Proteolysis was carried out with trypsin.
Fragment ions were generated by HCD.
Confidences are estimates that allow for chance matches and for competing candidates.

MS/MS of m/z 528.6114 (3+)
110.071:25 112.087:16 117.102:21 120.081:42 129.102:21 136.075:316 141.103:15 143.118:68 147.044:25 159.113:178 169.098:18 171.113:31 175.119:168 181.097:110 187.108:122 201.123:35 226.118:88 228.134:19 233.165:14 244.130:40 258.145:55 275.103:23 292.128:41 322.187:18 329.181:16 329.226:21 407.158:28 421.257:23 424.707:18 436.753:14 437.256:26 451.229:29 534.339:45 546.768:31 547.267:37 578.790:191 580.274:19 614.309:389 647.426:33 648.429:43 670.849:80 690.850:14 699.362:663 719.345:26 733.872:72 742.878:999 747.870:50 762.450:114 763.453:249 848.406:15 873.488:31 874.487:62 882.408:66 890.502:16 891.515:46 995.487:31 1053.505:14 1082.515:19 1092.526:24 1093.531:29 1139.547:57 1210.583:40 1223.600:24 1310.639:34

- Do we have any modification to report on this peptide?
  No, there is none to report.

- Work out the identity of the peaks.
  [(175.12, "y1 +R"), (451.23, "y3 +FE"), (226.12, "y3++"), (580.27, "y4 +E"), (578.79, "y9++"), (614.31, "y10++ +A"), (670.85, "y11++ +L"), (699.36, "y12++ +G"), (742.88, "y13++ +S"), (187.11, "b2 +VS"), (244.13, "b3 +G"), (719.35, "y5-NH3"), (882.41, "y6-NH3"), (995.49, "y7-NH3"), (1139.55, "y9-NH3"), (1210.58, "y10-NH3"), (690.85, "y12-NH3++"), (733.87, "y13-H2O++"), (169.10, "b2-H2O"), (159.11, "a2"), (143.12, "int. GL-CO"), (171.11, "int. GL"), (201.12, "int. SI"), (258.15, "int. SGL"), (329.18, "int. SGLA"), (112.09, "immonium R-NH3"), (120.08, "immonium F"), (136.08, "immonium Y")]

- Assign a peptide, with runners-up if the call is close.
  VSGLAGSIYREFER [99%]
Further peaks fit a co-eluting peptide: YQDILVFR (2+, m/z 527.29): b2 292.13, y2 322.19, b3 407.16, y3 421.26, y4 534.34, y5 647.43, y6 762.45